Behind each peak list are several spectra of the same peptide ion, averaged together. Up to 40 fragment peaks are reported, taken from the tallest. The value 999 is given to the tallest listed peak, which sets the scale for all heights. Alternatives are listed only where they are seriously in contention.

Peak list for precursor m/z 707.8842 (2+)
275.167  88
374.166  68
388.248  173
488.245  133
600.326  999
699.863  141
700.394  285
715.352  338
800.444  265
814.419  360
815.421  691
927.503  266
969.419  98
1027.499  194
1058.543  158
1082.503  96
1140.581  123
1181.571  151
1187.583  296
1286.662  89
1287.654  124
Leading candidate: KVEMLVDPDLQK, confident, 99%
Modified residues: none | Share of listed intensity explained: 85% | Bond coverage: 9 of 11 | Stretches of unproven order: P8-D9, Q11-K12
Assignments: 275.167 is y2+, 388.248 is y3+, 600.326 is y5+, 715.352 is y6+, 814.419 is y7+, 927.503 is y8+, 1058.543 is y9+, 1187.583 is y10+, 1286.662 is y11+, 488.245 is b4+, 700.394 is b6+, 815.421 is b7+, 1027.499 is b9+, 1140.581 is b10+, 374.166 is internal EML, 1287.654 is y11+ 13C

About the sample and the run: The sample originates from Zea mays. Fragmentation mode: CID.